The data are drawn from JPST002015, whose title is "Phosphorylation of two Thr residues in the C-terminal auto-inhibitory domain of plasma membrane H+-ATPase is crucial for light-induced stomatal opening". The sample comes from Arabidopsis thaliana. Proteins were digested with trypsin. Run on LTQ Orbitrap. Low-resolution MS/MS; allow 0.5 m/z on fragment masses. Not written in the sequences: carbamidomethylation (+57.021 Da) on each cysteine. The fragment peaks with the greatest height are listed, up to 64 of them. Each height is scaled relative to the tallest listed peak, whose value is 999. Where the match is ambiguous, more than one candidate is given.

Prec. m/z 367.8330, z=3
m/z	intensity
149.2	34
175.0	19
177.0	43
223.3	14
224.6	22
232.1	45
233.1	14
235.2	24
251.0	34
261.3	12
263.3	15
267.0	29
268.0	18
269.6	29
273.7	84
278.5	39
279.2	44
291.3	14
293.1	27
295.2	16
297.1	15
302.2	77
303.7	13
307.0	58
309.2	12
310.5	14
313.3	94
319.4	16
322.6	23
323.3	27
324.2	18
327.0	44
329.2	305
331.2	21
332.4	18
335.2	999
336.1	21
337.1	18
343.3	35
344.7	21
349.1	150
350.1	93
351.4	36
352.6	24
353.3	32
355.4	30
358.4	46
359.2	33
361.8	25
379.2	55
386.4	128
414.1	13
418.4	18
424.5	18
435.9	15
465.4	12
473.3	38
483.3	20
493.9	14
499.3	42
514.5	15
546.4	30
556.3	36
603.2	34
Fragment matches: 232.1 is y2, 379.2 is y3, 273.7 is y4^2, 603.2 is y5, 302.2 is y5^2, 473.3 is y9^2, 499.3 is b5, 556.3 is b6, 313.3 is b7-98^2, 386.4 is b8-98^2, 335.2 is precursor-98^3
Leading candidate: RGGDLGS[+79.9663]FGR (99%)
Modifications: phosphorylation on S7
Mass error: +0.7 ppm
Share of listed intensity explained: 48%
Bonds covered: 5 of 9
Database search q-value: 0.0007
Protein: Peptidyl-prolyl cis-trans isomerase Pin1 (PIN1, Q9SL42)
Precursor neutral mass: 1100.477 Da